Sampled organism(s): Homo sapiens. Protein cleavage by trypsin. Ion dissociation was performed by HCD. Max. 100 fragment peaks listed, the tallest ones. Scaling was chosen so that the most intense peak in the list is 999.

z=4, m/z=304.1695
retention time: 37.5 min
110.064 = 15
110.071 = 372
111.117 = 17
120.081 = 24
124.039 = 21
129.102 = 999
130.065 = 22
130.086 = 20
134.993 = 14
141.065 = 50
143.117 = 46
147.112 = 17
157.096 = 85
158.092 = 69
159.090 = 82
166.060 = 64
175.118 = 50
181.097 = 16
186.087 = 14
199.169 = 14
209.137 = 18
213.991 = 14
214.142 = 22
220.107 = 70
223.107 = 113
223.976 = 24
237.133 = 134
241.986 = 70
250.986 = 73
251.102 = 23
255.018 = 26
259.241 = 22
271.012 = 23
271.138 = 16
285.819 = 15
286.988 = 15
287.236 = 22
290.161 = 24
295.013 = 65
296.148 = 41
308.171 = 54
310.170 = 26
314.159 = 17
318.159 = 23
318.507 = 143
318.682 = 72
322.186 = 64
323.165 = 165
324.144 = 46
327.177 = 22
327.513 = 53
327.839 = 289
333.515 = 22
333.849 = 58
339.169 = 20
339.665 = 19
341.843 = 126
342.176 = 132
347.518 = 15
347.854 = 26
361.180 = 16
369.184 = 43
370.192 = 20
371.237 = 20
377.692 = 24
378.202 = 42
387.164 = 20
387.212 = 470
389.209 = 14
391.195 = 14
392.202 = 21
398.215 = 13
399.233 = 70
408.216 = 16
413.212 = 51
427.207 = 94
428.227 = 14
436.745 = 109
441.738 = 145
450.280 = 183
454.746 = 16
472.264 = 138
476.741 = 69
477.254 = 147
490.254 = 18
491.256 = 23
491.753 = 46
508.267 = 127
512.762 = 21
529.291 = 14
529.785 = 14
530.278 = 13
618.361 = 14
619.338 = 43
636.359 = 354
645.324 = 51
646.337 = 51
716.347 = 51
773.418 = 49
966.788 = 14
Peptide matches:
* GVNAVHWFRK	0.99
Modifications: none
Mass error: -2.2 ppm
Intensity explained: 52%
Bonds covered: 7 of 9
Neutral mass: 1212.649 Da
Residues the ladder does not order: G1-V2, F8-R9
Fragment assignments:
| m/z | ion |
|---|---|
| 110.071 | immonium H |
| 120.081 | immonium F |
| 129.102 | a2 |
| 130.086 | y1-NH3 |
| 147.112 | y1 |
| 157.096 | b2 |
| 158.092 | int(NA-CO) |
| 159.090 | immonium W |
| 186.087 | int(NA) |
| 209.137 | int(VH-CO) |
| 237.133 | int(VH) |
| 271.138 | b3 |
| 296.148 | int(HW-CO) |
| 308.171 | int(AVH) |
| 310.170 | y4-NH3^2+ |
| 318.682 | y4^2+ |
| 324.144 | int(HW) |
| 342.176 | b4 |
| 387.212 | y5^2+ |
| 436.745 | y6^2+ |
| 450.280 | y3 |
| 472.264 | y7^2+ |
| 490.254 | int(WFR) |
| 529.291 | y8^2+ |
| 619.338 | y4-NH3 |
| 636.359 | y4 |
| 773.418 | y5 |